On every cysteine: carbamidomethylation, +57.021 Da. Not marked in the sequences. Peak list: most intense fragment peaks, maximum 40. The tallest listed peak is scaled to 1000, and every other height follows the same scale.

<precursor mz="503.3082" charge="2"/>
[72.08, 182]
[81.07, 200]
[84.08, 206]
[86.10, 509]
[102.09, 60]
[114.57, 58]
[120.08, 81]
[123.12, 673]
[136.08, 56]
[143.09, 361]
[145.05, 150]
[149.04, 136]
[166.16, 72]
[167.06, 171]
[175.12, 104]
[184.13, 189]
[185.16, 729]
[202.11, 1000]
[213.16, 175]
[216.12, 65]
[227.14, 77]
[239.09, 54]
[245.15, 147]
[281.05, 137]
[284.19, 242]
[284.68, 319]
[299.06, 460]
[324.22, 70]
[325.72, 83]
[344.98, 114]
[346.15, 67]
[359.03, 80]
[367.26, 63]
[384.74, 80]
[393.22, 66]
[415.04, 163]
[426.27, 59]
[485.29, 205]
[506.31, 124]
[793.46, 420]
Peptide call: VISSILAFR [99%]
Calculated monoisotopic mass: 1004.6019 Da
Error: -0.0 ppm
Share of listed intensity explained: 29%
Backbone bonds with an ion: 4 of 8
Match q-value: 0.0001
Protein match: Aminoacylase-1 (Acy1, Q99JW2)
Organism: Mus musculus
Peak assignments: 72.08 -> imm V | 86.10 -> imm L/I | 120.08 -> imm F | 175.12 -> y1 | 185.16 -> a2 | 213.16 -> b2 | 393.22 -> y3 | 506.31 -> y4 | 793.46 -> y7

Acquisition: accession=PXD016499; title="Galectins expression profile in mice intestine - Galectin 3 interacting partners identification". Sampled organism(s): Mus musculus. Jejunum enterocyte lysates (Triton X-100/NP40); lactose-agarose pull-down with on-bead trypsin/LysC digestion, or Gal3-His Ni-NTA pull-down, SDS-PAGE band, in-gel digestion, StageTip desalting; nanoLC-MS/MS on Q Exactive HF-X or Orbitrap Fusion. Recorded for this sample: strain: C57BL/6; material: jejunum enterocytes. Enzymatic digestion was performed using trypsin. The spectra were recorded with HCD fragmentation.